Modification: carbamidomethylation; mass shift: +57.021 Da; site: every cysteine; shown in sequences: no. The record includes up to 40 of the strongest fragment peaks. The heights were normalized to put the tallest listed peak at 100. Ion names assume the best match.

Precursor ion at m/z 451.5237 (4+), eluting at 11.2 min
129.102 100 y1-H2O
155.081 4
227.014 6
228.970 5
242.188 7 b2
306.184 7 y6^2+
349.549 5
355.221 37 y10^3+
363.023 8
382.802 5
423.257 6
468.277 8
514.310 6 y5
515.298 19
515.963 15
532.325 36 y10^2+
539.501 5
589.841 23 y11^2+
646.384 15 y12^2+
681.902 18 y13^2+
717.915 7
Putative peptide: LKQAALDARPKPPRGGK
Confidence: 90%
Modified residues: none
Calculated mass: 1802.0639 Da
Intensity explained: 73%
Bond coverage: 7 of 16
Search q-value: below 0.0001
Source protein: Uncharacterized protein (CCNA_00427, A0A0H3C5D8)

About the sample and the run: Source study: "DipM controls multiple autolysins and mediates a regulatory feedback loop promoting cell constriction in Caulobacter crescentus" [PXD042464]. Sample species: Caulobacter vibrioides. Sample conditions: strain: NA1000 derivative; material: cells; extract: anti-FLAG co-immunoprecipitation after formaldehyde crosslinking. Peptides were produced with trypsin as the protease. Spectra were acquired by HCD fragmentation; the instrument was Q Exactive Plus.